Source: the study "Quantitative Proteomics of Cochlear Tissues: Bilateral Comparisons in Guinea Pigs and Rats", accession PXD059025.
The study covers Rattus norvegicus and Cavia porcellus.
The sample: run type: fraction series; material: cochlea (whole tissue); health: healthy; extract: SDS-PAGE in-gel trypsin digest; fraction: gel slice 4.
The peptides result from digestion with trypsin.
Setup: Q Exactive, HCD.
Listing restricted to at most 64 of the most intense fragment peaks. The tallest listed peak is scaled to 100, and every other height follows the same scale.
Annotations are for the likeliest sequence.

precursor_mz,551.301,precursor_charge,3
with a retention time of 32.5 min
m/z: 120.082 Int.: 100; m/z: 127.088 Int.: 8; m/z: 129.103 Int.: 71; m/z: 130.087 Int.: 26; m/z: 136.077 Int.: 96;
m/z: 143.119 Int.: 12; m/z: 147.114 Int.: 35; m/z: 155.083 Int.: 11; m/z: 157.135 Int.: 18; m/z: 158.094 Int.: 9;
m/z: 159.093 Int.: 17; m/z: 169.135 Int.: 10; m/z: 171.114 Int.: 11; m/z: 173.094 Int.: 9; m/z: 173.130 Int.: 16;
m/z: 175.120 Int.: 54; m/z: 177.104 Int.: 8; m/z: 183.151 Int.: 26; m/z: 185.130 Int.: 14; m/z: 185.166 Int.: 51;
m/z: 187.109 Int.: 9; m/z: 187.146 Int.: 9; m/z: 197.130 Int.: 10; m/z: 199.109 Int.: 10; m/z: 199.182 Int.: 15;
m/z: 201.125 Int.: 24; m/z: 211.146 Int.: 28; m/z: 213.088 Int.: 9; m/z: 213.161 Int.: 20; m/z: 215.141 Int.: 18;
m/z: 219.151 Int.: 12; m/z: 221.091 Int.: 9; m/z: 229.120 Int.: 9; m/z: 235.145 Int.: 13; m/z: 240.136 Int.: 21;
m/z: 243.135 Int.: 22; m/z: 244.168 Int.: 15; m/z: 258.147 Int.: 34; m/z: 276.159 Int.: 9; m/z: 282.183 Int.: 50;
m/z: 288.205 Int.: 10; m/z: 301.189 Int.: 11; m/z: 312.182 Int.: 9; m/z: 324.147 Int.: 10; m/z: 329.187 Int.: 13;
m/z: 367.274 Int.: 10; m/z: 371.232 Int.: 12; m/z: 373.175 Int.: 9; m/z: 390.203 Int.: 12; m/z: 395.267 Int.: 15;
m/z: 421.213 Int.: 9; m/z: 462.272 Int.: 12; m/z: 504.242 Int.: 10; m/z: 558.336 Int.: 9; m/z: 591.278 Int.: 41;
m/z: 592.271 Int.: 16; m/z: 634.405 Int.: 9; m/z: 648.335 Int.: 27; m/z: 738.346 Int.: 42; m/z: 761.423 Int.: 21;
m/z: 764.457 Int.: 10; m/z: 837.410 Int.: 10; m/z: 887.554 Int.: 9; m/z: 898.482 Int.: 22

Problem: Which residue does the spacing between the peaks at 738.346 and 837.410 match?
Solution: They sit 99.064 apart, and that matches valine (V) (residue mass 99.068).

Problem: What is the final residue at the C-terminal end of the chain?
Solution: Lysine, written K.

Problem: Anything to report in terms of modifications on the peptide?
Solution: No, none to report.

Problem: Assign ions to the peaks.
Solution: imm. F at 120.082, y(1)-H2O at 129.103, y(1)-NH3 at 130.087, imm. Y at 136.077, y(1) at 147.114, b(2)-H2O at 240.136, b(2) at 258.147, y(2) at 276.159, internal-PLA at 282.183, y(3)-NH3 at 373.175, y(3) at 390.203, internal-PLAL at 395.267, y(4) at 504.242, internal-PLALY at 558.336, y(5) at 591.278, b(6)-H2O at 634.405, y(6) at 738.346, y(7) at 837.410

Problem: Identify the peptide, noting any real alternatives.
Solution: EKPLALYVFSNNEK (confidence 0.98)
Probable second peptide in the scan: LVLEVAQHLGESTVR, 3+, precursor 550.98. Ions: y(1) at 175.120, b(2) at 213.161, y(4) at 462.272, y(6) at 648.335, y(7) at 761.423, y(8) at 898.482